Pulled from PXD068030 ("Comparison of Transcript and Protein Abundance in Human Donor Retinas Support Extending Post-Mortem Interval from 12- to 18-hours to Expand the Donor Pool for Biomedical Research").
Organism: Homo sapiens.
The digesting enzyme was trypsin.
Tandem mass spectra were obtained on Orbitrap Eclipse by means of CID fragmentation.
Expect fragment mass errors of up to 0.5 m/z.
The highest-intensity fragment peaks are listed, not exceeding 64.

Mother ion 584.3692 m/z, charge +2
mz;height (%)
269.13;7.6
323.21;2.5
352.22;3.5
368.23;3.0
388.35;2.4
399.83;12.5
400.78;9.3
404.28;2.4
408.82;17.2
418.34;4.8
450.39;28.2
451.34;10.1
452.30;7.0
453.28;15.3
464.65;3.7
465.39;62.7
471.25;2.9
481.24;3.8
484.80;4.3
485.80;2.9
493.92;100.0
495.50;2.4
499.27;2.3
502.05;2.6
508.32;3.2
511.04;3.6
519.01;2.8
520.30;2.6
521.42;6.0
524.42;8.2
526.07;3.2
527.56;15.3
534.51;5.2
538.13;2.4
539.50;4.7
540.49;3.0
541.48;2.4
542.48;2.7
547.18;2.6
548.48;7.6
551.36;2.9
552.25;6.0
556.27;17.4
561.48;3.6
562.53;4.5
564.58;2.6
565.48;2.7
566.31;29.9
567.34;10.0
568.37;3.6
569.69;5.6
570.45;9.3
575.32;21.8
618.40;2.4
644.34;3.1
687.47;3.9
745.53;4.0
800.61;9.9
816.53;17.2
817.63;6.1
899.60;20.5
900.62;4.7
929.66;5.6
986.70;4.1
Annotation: y_3 at 352.22, b_1 at 418.34, y_5 at 524.42, precursor-H2O 2+ at 575.32, b_3 at 644.34, b_4 at 745.53, b_5 at 816.53, b_5 isotope at 817.63, b_6 at 929.66, b_7 at 986.70
Rank 1: (tmtpro)-LLLTAIGY
Posterior probability: 80%